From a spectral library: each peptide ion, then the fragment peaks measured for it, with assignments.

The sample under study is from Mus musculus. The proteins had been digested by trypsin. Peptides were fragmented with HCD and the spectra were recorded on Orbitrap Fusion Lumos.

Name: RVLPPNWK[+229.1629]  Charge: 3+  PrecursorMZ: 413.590
120.081   12 [b2-NH3^2] / 132.081   40
136.076   46 / 144.081   26
157.108   32 / 159.092   210 [immonium W]
167.081   11 / 169.134   27
170.060   44 / 171.149   10
175.119   15 / 176.159   11
178.203   172 / 179.049   10
188.160   10 / 196.144   10
197.129   17 / 207.124   13
211.155   75 / 212.103   30 [internal PN]
212.140   13 / 221.071   18
223.087   10 / 228.182   110 [a2]
230.170   199 [intact tag] / 239.150   45 [b2-NH3]
248.181   20 / 251.103   25
255.193   40 / 256.177   199 [b2]
273.168   36 [y2-NH3^2] / 309.156   44 [internal PPN]
315.260   15 / 324.239   17
331.255   24 / 341.266   387 [a3]
343.255   11 / 351.251   22 [b3-H2O]
352.235   26 [b3-NH3] / 359.250   12 [y1-NH3]
367.229   10 / 369.247   13
369.261   999 [b3] / 376.276   410 [y1]
378.716   17 [y4-NH3^2] / 381.155   10
400.276   21 / 400.733   17
402.255   46 / 466.314   28 [b4]
489.360   18 / 562.356   193 [y2]
580.394   17 / 632.387   14
642.348   10 / 649.415   55 [a6]
659.372   91 [y3-NH3] / 676.399   56 [y3]
677.409   77 [b6] / 724.421   12
756.425   124 [y4-NH3] / 773.454   27 [y4]
Match probability: 0.99

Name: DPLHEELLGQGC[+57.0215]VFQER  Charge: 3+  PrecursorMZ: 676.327
120.081   285 [immonium F] / 133.043   95 [immonium C(cam)]
136.075   134 / 158.092   113 [y1-NH3]
169.061   83 / 175.119   450 [y1]
178.199   318 / 178.205   472
186.087   207 [internal GQ] / 199.180   86
211.144   77 [internal PL] / 215.139   78
218.059   124 [internal GC[+57.0215]] / 226.118   105
230.170   400 / 232.111   114
243.108   107 [internal GQG] / 251.150   92 [internal LH]
267.108   178 [internal HE] / 276.134   103 [internal FQ]
287.135   75 [y2-NH3] / 304.161   157 [y2]
317.127   116 [internal GC[+57.0215]V] / 329.091   115
338.182   268 / 348.203   144 [internal PLH]
376.276   439 / 378.141   109 [internal HEE-H2O]
396.151   169 [internal HEE] / 415.193   104 [y3-NH3]
432.220   344 [y3] / 433.297   97
463.230   219 [b4] / 477.245   76 [internal PLHE]
477.323   284 / 503.233   103 [y8-H2O^2]
509.236   115 [internal LHEE] / 520.327   83
534.324   75 / 562.262   86 [y4-NH3]
579.289   999 [y4] / 590.407   103
592.273   256 [b5] / 606.289   285 [internal PLHEE]
637.295   103 / 678.357   721 [y5]
703.305   128 [b6-H2O] / 719.372   222 [internal PLHEEL]
721.315   740 [b6] / 792.467   160
806.404   160 [a7] / 816.389   76 [b7-H2O]
834.399   676 [b7] / 838.388   305 [y6]
895.409   925 [y7] / 947.482   172 [b8]
960.514   101 / 993.459   99
1004.508   92 [b9] / 1006.444   93 [y8-NH3]
1024.473   76 / 1063.465   155 [y9-NH3]
1080.489   283 [y9] / 1081.492   372 [y9+i]
Match probability: 0.99

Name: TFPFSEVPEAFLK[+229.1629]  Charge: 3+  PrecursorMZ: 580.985
120.081   571 [immonium F] / 176.107   35
177.102   27 / 178.203   163
191.118   56 [internal AF-CO] / 199.108   135 [internal PE-CO]
217.082   45 [internal SE] / 217.097   18
217.133   224 [internal FP-CO] / 219.113   18 [internal AF]
221.128   488 [a2] / 227.103   232 [internal PE]
230.170   128 [intact tag] / 233.165   58 [internal FL-CO]
245.128   178 [internal FP] / 248.181   16
249.123   56 [b2] / 261.160   16 [internal FL]
298.140   185 [internal PEA] / 314.150   76 [internal PFS-H2O]
316.150   71 [internal SEV] / 318.718   17 [y3^2]
332.161   162 [internal PFS] / 346.140   26 [internal FSE-H2O]
359.249   20 [y1-NH3] / 364.151   32 [internal FSE]
375.273   33 / 376.276   999 [y1]
381.177   16 / 397.187   20
415.198   44 / 417.214   34
425.182   20 / 433.208   55
443.193   148 / 445.209   53 [internal PEAF]
461.203   365 [internal PFSE] / 463.218   24 [internal FSEV]
467.284   18 [y6^2] / 488.357   22
489.360   827 [y2] / 514.266   23
532.277   125 / 542.261   52
560.271   238 [internal PFSEV] / 636.428   413 [y3]
643.308   27 / 673.298   29
691.308   43 [b6-H2O] / 707.340   20
707.465   313 [y4] / 709.319   20 [b6]
758.334   28 / 780.391   16 [a7]
786.367   63 / 790.376   52 [b7-H2O]
808.387   28 [b7] / 818.497   55 [y5-H2O]
829.409   24 / 836.507   135 [y5]
857.403   43 / 933.560   342 [y6]
1032.628   16 [y7] / 1248.700   17 [y9]
Match probability: 0.99